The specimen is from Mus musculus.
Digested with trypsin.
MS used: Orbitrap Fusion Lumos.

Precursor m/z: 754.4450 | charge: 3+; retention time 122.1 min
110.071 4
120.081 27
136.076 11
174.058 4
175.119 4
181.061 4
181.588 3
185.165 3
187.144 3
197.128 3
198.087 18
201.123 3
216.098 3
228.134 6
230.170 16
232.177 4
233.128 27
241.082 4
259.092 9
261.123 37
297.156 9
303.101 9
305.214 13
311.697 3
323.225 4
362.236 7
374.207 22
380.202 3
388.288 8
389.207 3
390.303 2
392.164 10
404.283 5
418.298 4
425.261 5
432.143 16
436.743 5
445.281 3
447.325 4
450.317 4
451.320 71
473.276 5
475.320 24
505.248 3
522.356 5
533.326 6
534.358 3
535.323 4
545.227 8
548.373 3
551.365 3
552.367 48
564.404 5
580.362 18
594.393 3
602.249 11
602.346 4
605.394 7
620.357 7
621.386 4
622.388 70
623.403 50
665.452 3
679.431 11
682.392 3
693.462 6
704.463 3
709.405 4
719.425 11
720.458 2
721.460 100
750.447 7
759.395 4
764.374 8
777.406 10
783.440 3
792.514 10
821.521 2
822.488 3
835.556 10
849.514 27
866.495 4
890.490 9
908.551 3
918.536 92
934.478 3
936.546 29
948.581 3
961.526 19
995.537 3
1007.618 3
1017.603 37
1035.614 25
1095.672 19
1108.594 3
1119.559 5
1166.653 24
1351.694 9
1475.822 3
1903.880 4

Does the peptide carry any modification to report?
Yes, the peptide carries a TMTpro tag on the N-terminus and a TMTpro tag on K15.

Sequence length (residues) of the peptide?
Its length is 15 residues.

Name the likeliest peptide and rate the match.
{"(+304.21)-GIFVQSVMPYLVATK(+304.21)": 0.99}

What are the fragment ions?
y_1 = 451.320, y_2 = 552.367, y_3 = 623.403, y_5 = 835.556, y_7 = 1095.672, b_1 = 362.236, b_2 = 475.320, b_3 = 622.388, b_4 = 721.460, b_5 = 849.514, b_6 = 936.546, b_7 = 1035.614, b_8 = 1166.653, y_2-H2O = 534.358, y_3-H2O = 605.394, y_4-H2O = 704.463, b_6-H2O = 918.536, b_7-H2O = 1017.603, a_2 = 447.325, a_3 = 594.393, a_4 = 693.462, a_5 = 821.521, a_6 = 908.551, a_7 = 1007.618, int QS-H2O = 198.087, int QS = 216.098, int VQ = 228.134, int PY-CO = 233.128, int PY = 261.123, int PYL = 374.207, int MPY = 392.164, int PYLV = 473.276, int MPYL = 505.248, imm F = 120.081, imm Y = 136.076, intact tag = 305.214
Another precursor seems to contribute: (+304.21)-QGADTLAFMSLLEEK(+304.21)/3 at m/z 754.42, with y_2 = 580.362, y_3 = 709.405, b_5 = 777.406, y_4 = 822.488, b_6 = 890.490, b_7 = 961.526, b_8 = 1108.594